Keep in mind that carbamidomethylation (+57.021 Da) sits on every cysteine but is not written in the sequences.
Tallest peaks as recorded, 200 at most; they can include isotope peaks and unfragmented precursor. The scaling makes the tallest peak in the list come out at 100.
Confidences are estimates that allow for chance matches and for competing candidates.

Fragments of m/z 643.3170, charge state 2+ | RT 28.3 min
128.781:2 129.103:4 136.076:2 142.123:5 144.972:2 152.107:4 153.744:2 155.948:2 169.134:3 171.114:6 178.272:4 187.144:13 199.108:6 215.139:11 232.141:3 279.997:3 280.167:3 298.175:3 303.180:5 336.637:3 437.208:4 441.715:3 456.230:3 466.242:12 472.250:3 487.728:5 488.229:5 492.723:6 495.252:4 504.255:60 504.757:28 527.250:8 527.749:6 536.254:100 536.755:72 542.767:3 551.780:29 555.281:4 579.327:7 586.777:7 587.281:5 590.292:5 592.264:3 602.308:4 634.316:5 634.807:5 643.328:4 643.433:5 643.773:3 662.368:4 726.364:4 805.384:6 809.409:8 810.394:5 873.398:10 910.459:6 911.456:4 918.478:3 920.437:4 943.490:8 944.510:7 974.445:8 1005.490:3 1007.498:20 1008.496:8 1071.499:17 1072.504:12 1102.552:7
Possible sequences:
- LTPTM[Oxidation]M[Oxidation]LYAGR, 99%
Modified residues: oxidation on M5 and oxidation on M6
Molecular formula: C55H92N14O17S2
Monoisotopic mass: 1284.6206 Da
Cleavages seen: 9 of 10
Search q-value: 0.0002
From protein: Branched-chain alpha-ketoacid dehydrogenase kinase (BCKDK, O14874)
Species: Homo sapiens
Precursor neutral mass: 1284.619 Da
Order not shown by the fragments: G10-R11
Ions assigned:
* 136.076 = immonium Y
* 171.114 = internal-TP-CO
* 187.144 = a2
* 199.108 = internal-TP
* 215.139 = b2
* 232.141 = y2
* 303.180 = y3
* 437.208 = y7^2+
* 466.242 = y4
* 487.728 = y8^2+
* 488.229 = y8^2+ isotope
* 504.255 = y9-CH4SO^2+
* 504.757 = y9-CH4SO^2+ isotope
* 527.250 = y9-H2O^2+
* 527.749 = y9-H2O^2+ isotope
* 536.254 = y9^2+
* 536.755 = y9^2+ isotope
* 579.327 = y5
* 586.777 = y10^2+
* 587.281 = y10^2+ isotope
* 634.316 = precursor-H2O^2+
* 634.807 = precursor-NH3^2+
* 662.368 = y6-CH4SO
* 726.364 = y6
* 873.398 = y7
* 974.445 = y8
* 1007.498 = y9-CH4SO
* 1008.496 = y9-CH4SO isotope
* 1071.499 = y9
* 1072.504 = y9 isotope

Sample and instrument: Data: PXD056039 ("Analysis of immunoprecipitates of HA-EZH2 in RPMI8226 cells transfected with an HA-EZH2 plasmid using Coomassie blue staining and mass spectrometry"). The sample was obtained from Homo sapiens. Anti-HA immunoprecipitation from HA-EZH2-transfected RPMI8226 cells; SDS-PAGE, Coomassie-stained bands excised, reduced/alkylated, trypsin digested; nano-LC-MS/MS on LTQ Orbitrap with 1100 HPLC. Sample conditions: strain: RPMI8226; material: myeloma cell line immunoprecipitate; genotype: transfected with HA-EZH2 plasmid; treatment: anti-HA immunoprecipitation (bait HA-EZH2); extract: anti-HA immunoprecipitate, SDS-PAGE gel band, trypsin digest. Enzyme used for proteolysis: trypsin. Acquisition details: instrument LTQ Orbitrap, fragmentation HCD.